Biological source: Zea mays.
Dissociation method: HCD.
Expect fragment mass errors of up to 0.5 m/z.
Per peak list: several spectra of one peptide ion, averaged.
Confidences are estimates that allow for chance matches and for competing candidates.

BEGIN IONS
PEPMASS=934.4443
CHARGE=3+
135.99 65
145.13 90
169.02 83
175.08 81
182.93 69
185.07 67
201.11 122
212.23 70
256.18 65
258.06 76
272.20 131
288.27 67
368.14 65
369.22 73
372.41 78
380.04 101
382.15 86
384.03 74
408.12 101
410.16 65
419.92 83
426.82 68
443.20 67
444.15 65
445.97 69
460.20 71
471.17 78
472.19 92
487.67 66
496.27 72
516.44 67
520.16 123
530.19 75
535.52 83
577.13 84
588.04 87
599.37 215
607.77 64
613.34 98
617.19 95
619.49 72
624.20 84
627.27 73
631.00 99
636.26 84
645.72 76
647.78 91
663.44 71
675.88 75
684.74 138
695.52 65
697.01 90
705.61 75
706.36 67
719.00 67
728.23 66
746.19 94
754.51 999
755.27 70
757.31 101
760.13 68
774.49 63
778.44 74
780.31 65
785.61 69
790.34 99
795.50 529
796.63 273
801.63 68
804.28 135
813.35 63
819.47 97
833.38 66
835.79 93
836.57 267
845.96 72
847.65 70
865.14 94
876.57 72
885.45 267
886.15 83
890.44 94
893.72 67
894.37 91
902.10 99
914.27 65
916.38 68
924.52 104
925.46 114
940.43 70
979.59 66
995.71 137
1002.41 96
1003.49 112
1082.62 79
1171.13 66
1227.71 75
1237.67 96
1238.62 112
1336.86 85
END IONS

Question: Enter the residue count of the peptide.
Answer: 31 residues in total.

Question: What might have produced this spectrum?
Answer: GSTASASSGTTVEASPPSGSSAEPVGAAQPR
Confidence: 0.99

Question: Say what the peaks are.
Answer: 754.51 [y16++], 795.50 [y8], 796.63 [y8 isotope], 599.37 [y6], 272.20 [y2], 924.52 [y9], 890.44 [b11-H2O], 647.78 [b15++], 145.13 [b2], 175.08 [y1], 1082.62 [y11], 778.44 [y8-NH3], 833.38 [y18++]

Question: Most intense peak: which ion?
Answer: The ion y16++ gives the peak at m/z 754.51; it corresponds to the last 16 residues (PPSGSSAEPVGAAQPR), charge 2+.

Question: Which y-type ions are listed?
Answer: y1, y2, y6, y8, y9, y11, y16 and y18.

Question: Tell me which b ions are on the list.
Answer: b2 and b15.